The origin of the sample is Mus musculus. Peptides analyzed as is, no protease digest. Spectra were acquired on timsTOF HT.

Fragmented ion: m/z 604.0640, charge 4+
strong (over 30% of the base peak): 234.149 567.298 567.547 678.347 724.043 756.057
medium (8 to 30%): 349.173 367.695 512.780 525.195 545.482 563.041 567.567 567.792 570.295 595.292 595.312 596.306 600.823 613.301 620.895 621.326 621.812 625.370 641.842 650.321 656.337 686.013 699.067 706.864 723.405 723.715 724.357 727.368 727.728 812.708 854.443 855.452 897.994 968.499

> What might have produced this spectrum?
FPLERPKSMSTDGLMKFVDSK (99%)

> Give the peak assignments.
567.298: y20(4+)
567.547: y20(4+) iso1
756.057: y20(3+)
234.149: y2
723.405: y6
595.312: y5
723.715: y19(3+)
512.780: y9(2+)
727.368: b19(3+)
686.013: y18(3+)
854.443: y7
349.173: y3
570.295: y10(2+)